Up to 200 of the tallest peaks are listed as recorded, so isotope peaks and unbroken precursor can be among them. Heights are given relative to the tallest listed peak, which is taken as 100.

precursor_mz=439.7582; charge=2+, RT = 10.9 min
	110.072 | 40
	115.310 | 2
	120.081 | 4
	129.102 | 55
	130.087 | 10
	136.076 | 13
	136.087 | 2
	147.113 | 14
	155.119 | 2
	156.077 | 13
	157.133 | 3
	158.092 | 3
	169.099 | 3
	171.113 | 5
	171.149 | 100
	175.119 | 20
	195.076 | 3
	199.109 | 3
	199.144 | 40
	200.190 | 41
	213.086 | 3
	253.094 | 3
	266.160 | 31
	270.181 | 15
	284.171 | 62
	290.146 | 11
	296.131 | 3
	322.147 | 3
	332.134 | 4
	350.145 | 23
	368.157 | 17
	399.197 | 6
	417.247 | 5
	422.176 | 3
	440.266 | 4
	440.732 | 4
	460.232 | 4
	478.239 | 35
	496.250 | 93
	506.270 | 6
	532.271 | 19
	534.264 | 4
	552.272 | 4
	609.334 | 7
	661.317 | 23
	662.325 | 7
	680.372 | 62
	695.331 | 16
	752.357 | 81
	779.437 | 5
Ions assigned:
ion	m/z
y1	147.113
y2	284.171
y3	399.197
y4	496.250
y5	609.334
y6	680.372
y7	779.437
b2	199.144
b3	270.181
y1-H2O	129.102
y1-NH3	130.087
y2-H2O	266.160
y4-H2O	478.239
a2	171.149
int. VA	171.113
int. PD	213.086
int. DH	253.094
int. PDH	350.145
H immonium	110.072
First choice: VVALPDHK
Reliability: confident
PTMs: none
Monoisotopic mass: 877.5022 Da
Mass error: -0.3 ppm
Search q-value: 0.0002
Protein match: Synaptic vesicle membrane protein VAT-1 homolog-like isoform X1 (409207, A0A7M7H0J4)
Observed mass: 877.502 Da

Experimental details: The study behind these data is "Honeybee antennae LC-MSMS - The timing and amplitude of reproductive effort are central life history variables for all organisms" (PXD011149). Sample source (organism): Apis mellifera. The peptides come from proteins digested with trypsin. Acquired on Q Exactive.